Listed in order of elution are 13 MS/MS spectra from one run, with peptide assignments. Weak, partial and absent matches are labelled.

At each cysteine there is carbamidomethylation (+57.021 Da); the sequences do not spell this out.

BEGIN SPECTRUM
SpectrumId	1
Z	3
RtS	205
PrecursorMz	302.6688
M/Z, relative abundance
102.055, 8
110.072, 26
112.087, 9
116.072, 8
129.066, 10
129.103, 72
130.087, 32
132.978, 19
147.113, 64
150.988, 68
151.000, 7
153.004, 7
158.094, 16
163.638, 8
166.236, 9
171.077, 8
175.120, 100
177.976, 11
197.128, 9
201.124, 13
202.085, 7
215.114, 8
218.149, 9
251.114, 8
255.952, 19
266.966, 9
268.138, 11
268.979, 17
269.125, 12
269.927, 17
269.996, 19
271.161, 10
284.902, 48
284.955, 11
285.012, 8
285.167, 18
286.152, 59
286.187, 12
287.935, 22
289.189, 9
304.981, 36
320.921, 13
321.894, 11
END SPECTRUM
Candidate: no peptide assigned

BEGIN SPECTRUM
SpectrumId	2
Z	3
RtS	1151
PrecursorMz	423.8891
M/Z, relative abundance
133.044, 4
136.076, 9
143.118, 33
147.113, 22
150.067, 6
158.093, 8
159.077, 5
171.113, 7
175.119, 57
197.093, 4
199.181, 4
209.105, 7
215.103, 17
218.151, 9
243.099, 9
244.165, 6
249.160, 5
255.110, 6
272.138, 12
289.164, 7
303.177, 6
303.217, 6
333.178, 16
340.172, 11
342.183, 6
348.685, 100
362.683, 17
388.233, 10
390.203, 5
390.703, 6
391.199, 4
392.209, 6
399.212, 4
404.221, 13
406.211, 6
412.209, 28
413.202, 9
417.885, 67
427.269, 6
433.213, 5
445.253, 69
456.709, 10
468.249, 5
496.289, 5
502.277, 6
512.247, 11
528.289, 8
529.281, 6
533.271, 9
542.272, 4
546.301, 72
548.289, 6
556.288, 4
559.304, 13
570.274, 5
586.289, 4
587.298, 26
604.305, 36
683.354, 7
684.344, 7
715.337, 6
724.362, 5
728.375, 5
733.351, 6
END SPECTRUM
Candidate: no peptide assigned

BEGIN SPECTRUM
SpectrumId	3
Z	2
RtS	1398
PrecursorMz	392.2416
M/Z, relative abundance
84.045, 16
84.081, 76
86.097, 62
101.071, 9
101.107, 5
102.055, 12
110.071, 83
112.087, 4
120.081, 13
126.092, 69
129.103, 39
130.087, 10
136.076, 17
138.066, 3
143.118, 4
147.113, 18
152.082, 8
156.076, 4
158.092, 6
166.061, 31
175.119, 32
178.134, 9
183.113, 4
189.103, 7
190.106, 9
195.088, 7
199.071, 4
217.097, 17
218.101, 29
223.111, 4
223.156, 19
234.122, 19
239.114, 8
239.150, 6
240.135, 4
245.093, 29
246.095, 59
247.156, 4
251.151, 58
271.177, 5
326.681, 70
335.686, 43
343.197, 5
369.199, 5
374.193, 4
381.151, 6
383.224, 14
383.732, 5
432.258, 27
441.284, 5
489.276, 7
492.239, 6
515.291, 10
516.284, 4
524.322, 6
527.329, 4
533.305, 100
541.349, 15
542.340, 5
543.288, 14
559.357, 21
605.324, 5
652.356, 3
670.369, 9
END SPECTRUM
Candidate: no confident match

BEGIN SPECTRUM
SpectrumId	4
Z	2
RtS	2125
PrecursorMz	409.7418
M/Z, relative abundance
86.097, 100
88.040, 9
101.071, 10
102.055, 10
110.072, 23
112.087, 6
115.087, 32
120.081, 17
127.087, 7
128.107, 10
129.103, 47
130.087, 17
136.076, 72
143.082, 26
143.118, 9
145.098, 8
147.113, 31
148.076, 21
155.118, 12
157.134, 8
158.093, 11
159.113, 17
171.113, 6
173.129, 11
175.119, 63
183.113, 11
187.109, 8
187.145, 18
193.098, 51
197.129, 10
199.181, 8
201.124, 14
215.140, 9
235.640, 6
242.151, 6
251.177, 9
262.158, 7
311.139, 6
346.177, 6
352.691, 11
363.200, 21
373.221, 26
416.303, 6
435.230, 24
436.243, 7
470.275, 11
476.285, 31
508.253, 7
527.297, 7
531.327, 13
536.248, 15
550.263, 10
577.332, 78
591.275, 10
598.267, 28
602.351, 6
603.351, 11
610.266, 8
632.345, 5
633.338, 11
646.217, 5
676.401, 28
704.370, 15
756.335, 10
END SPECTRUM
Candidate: AAVTITSR, very likely
Mass error: +4.0 ppm | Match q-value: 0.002 | Protein's organism: Bombyx mori
Fragment ions: 175.119 [y1], 363.200 [y3], 476.285 [y4], 577.332 [y5], 676.401 [y6], 143.082 [b2], 242.151 [b3], 158.093 [y1-NH3], 346.177 [y3-NH3], 115.087 [a2], 86.097 [imm L/I], 112.087 [imm R-NH3]
Looks chimeric with: SRYEYGPPTR (3+), giving 373.221 [y3], 470.275 [y4], 527.297 [y5], 536.248 [b4], 756.335 [b6]

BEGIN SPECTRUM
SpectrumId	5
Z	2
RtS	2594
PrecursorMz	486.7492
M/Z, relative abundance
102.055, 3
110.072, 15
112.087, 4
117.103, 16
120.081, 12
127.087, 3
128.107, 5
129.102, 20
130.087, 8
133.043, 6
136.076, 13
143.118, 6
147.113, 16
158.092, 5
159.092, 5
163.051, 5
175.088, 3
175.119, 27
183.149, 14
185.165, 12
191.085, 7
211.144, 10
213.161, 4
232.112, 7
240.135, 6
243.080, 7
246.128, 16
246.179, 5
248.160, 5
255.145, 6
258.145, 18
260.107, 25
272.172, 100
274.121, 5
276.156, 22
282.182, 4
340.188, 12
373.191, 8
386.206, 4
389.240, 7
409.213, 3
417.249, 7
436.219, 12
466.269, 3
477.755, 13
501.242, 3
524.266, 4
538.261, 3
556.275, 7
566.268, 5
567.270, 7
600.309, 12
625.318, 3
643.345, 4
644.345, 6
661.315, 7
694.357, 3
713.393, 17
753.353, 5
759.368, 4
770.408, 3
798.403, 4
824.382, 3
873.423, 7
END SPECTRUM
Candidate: VCIVNDPR, very likely
Mass error: -2.1 ppm | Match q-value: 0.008
Fragment ions: 175.119 [y1], 272.172 [y2], 501.242 [y4], 600.309 [y5], 713.393 [y6], 873.423 [y7], 260.107 [b2], 373.191 [b3], 158.092 [y1-NH3], 255.145 [y2-NH3], 232.112 [a2], 112.087 [imm R-NH3], 133.043 [imm C(cam)]

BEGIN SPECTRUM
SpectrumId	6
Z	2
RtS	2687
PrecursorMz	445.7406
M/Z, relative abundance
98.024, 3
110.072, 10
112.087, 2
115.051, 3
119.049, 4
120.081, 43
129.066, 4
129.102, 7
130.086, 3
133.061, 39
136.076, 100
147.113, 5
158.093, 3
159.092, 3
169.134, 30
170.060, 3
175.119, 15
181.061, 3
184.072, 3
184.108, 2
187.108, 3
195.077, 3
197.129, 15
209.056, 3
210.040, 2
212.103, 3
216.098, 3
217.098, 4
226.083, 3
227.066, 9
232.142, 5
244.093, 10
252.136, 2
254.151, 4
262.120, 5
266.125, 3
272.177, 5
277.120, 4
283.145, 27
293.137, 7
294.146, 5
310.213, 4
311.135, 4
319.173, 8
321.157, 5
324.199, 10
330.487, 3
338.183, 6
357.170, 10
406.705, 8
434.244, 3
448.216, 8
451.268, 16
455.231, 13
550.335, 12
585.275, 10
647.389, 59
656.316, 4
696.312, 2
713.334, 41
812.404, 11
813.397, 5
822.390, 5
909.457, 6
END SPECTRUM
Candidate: QDVPIYR, long shot; QDPVIYR, long shot
The order of two neighbouring residues is in doubt.
Fragment ions for the first candidate: 175.119 [y1], 338.183 [y2], 451.268 [y3], 647.389 [y5], 324.199 [y5^2], 244.093 [b2], 158.093 [y1-NH3], 321.157 [y2-NH3], 434.244 [y3-NH3], 226.083 [b2-H2O], 227.066 [b2-NH3], 216.098 [a2], 310.213 [VPI internal], 112.087 [imm R-NH3], 136.076 [imm Y]

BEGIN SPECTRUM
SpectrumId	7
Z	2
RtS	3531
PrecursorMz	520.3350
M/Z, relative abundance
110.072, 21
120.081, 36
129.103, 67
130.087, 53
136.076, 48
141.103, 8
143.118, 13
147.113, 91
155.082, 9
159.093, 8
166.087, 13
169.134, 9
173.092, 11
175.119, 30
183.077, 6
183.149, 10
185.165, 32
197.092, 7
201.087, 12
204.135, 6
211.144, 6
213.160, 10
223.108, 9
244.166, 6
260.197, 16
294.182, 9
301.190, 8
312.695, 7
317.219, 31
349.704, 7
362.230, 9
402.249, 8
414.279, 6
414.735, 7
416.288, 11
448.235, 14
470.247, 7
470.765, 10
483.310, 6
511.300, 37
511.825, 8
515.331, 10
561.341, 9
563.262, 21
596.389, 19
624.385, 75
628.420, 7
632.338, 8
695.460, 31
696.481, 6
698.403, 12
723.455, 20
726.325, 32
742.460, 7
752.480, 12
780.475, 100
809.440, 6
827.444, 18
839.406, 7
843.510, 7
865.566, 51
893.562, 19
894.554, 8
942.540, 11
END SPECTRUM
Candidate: RGSPLLVGIK, likely
Fragment ions: 147.113 [y1], 260.197 [y2], 317.219 [y3], 416.288 [y4], 511.300 [b5], 624.385 [b6], 312.695 [b6^2], 723.455 [b7], 362.230 [b7^2], 780.475 [b8], 893.562 [b9], 129.103 [y1-H2O], 130.087 [y1-NH3], 596.389 [a6], 695.460 [a7], 752.480 [a8], 865.566 [a9], 511.825 [parent-NH3^2], 183.149 [PL-CO internal], 211.144 [PL internal]
Looks chimeric with: VLEHFLGPK (2+), giving 213.160 [b2], 244.166 [y2], 301.190 [y3], 561.341 [y5], 698.403 [y6], 827.444 [y7]

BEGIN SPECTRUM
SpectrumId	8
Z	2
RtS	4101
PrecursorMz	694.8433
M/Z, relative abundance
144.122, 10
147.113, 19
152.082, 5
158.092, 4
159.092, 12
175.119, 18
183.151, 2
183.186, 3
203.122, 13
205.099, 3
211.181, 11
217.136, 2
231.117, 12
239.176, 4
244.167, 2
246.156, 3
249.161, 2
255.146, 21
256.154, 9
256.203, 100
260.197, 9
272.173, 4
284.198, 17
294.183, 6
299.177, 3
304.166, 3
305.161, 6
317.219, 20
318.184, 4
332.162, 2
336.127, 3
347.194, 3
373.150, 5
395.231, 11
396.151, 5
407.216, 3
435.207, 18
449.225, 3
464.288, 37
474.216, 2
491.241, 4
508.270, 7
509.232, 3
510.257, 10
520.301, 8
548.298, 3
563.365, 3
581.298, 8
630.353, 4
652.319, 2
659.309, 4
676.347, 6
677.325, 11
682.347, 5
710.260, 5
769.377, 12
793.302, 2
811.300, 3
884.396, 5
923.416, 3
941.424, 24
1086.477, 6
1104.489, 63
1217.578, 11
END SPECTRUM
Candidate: unknown

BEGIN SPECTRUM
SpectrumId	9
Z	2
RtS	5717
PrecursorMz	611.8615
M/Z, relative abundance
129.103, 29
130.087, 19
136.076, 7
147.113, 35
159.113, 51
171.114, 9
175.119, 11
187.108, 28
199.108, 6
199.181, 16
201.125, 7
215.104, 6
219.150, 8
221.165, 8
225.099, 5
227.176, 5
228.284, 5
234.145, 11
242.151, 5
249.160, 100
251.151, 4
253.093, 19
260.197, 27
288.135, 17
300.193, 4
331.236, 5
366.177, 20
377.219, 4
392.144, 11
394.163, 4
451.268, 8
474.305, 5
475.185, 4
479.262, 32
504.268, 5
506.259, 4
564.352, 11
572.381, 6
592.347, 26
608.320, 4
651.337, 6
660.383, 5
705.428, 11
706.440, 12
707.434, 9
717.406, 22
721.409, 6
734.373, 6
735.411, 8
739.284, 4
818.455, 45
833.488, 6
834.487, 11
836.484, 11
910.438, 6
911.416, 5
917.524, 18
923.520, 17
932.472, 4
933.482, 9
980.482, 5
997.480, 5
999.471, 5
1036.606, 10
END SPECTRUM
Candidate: SVLSTYLQIAK, likely
Fragment ions: 147.113 [y1], 331.236 [y3], 572.381 [y5], 836.484 [y7], 923.520 [y8], 1036.606 [y9], 187.108 [b2], 300.193 [b3], 651.337 [b6], 129.103 [y1-H2O], 130.087 [y1-NH3], 201.125 [y2-NH3], 159.113 [a2], 506.259 [TYLQ internal], 136.076 [imm Y]
Looks chimeric with: LLDHILQPTM(ox)FEDIK (3+), giving 227.176 [b2], 260.197 [y2], 479.262 [b4], 504.268 [y4], 592.347 [b5], 705.428 [b6], 833.488 [b7]

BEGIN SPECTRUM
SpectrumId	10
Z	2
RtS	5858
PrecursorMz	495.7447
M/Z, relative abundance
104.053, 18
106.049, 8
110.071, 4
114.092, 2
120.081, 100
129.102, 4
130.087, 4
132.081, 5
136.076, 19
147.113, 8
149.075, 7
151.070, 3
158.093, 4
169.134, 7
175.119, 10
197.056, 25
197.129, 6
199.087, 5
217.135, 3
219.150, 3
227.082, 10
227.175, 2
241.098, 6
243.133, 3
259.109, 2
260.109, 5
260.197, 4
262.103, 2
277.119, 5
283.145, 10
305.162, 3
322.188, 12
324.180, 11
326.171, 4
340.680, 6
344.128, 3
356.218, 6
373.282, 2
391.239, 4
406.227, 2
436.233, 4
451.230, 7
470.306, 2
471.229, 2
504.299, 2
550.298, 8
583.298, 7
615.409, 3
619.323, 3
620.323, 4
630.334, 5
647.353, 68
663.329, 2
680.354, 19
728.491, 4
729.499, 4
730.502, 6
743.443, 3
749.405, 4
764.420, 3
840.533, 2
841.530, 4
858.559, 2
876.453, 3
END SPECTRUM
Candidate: YFPFNFR, very likely
Mass error: -1.1 ppm | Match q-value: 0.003
Fragment ions: 175.119 [y1], 322.188 [y2], 436.233 [y3], 583.298 [y4], 680.354 [y5], 340.680 [y5^2], 158.093 [y1-NH3], 305.162 [y2-NH3], 663.329 [y5-NH3], 283.145 [a2], 120.081 [imm F], 136.076 [imm Y]

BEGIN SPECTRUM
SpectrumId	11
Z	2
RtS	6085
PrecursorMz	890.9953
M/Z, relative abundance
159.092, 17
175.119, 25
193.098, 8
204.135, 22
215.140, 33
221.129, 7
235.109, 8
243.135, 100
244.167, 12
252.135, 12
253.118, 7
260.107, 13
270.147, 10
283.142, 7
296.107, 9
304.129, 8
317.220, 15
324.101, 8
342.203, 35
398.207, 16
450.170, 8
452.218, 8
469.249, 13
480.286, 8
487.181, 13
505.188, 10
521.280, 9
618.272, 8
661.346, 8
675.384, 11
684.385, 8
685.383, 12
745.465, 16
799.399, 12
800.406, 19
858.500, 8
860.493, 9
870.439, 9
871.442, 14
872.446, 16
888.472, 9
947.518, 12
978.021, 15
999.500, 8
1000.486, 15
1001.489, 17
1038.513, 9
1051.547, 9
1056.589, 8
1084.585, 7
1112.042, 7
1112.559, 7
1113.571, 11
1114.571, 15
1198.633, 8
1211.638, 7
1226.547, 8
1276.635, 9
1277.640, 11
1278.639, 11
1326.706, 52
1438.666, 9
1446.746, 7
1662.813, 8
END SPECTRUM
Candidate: IEVIPANEASNILLER, toss-up
Fragment ions: 175.119 [y1], 1326.706 [y12], 243.135 [b2], 342.203 [b3], 1211.638 [y11-H2O], 215.140 [a2], 283.142 [PAN internal]

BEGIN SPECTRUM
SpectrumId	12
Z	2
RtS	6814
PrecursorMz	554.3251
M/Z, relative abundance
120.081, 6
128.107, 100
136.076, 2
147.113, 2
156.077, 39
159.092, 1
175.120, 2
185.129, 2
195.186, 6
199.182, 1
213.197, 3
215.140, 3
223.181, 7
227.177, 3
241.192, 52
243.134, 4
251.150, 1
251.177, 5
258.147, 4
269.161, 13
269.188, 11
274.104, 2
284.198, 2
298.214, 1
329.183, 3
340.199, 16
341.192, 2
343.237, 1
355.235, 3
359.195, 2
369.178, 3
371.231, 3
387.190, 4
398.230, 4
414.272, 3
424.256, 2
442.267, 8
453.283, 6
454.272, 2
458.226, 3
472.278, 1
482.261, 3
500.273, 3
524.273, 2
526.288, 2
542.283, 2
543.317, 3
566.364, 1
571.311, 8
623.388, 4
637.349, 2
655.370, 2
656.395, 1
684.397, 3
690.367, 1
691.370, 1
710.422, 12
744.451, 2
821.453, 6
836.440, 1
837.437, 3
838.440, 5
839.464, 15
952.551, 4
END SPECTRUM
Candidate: unassigned

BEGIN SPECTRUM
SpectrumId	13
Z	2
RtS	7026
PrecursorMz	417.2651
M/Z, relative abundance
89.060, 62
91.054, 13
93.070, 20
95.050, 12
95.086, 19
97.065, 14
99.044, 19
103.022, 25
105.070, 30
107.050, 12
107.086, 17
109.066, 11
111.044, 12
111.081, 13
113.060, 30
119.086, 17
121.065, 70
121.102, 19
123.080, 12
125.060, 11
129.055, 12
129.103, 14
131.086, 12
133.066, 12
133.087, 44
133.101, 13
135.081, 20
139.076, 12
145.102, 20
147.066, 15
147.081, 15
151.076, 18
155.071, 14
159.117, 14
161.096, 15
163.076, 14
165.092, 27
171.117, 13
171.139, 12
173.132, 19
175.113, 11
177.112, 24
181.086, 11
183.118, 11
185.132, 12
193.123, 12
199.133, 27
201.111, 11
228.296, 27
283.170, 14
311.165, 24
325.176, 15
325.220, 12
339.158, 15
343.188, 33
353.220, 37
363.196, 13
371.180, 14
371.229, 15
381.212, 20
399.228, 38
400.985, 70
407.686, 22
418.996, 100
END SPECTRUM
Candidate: no confident match

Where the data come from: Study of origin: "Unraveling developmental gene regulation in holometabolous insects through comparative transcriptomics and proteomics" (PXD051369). Species: Bombyx mori. Conditions of this sample: material: whole animal; time: pupa, day 3 post-pupation; stage: pupa. The protein sample was treated with trypsin for digestion. Instrument used: Orbitrap Exploris 480. Fragmentation used: HCD.